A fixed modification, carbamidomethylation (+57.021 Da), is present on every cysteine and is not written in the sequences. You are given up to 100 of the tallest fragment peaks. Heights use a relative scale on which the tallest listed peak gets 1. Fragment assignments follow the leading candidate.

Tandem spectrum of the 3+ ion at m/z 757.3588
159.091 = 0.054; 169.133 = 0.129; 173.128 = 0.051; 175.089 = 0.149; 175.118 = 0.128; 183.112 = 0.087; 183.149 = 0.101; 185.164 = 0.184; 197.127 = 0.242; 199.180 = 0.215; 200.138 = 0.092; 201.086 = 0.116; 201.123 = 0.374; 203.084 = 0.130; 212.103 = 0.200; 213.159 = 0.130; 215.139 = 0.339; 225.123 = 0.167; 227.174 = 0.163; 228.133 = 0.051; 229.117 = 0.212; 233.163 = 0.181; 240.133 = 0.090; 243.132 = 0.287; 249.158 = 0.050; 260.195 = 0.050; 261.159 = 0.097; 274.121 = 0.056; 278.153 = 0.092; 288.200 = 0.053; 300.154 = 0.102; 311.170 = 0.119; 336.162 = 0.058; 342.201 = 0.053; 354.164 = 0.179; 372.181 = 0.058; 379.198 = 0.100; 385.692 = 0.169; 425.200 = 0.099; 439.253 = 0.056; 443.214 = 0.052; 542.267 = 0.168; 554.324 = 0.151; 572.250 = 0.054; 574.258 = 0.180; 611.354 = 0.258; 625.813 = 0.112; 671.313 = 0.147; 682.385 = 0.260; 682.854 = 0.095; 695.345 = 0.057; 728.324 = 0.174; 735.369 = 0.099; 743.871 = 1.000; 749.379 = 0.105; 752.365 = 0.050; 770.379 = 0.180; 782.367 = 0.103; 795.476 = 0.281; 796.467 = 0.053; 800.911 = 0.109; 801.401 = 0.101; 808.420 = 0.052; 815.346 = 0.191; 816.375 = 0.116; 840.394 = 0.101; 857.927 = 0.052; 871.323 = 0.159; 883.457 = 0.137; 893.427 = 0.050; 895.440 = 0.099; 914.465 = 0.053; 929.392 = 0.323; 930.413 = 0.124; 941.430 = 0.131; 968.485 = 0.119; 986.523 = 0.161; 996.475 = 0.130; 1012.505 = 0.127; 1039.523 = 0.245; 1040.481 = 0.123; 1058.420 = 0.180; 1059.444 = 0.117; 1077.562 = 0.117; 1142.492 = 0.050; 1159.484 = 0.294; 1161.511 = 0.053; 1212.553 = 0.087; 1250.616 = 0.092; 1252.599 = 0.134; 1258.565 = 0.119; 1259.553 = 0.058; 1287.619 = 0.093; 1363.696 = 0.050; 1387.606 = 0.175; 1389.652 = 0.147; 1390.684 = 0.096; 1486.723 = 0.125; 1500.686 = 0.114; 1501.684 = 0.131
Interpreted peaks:
y2 +MK	278.153
y3 +T	379.198
y4 +Y	542.267
y5^2+ +E	336.162
y6 +G	728.324
y7 +S	815.346
y8 +N	929.392
y9 +E	1058.420
y10 +T	1159.484
y11 +V	1258.565
y12 +E	1387.606
y13 +I	1500.686
b2 +MA	203.084
b3 +A	274.121
b6 +SVN	574.258
b7 +P	671.313
b8 +V	770.379
b9 +I	883.457
b10 +E	1012.505
y15-NH3^2+	840.394
b8-H2O	752.365
a2	175.089
int(VNP)	311.170
int(VIE)	342.201
int(PVIE)	439.253
y13 13C	1501.684
Matches:
#1 MAASVNPVIEVTENSGEYTMK, 0.99
Chemical formula: C96H156N24O35S2 | Cleavages seen: 16 of 20 | Source protein: Fatty acid-binding protein, muscle (100120312, A0A7M7G8K8) | Organism: Nasonia vitripennis | Neutral mass: 2269.055 Da

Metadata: Sample species: Nasonia vitripennis. Proteomic profiling of heads, legs and testes of Nasonia vitripennis males across four successive pupal stages (white, red-eyed white, bicolor, black nymph), with a focus on testis differentiation. Each tissue and stage was sampled as three independent pools of 64 wasps. The proteins underwent trypsin digestion. Acquisition was done on Q Exactive HF.